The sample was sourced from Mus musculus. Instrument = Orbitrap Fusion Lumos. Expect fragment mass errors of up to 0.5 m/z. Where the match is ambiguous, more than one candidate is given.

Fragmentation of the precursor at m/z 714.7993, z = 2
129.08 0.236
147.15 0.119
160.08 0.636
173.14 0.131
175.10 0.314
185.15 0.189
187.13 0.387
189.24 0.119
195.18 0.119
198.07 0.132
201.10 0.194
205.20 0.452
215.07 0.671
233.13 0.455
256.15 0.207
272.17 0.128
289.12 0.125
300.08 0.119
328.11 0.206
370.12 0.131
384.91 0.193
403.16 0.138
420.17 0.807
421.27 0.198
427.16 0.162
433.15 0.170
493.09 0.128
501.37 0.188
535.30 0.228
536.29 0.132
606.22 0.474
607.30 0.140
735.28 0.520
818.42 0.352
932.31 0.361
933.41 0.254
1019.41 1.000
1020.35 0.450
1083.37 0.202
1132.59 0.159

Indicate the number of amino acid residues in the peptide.
12 residues in total.

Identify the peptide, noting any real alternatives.
MTISNM[Oxidation]EADMNR [confident]

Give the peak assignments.
175.10	y1
289.12	y2
420.17	y3
535.30	y4
606.22	y5
735.28	y6
1083.37	y9
233.13	b2
433.15	b4
272.17	y2-NH3
403.16	y3-NH3
215.07	b2-H2O
328.11	b3-H2O
205.20	a2
421.27	y3 iso1
607.30	y5 iso1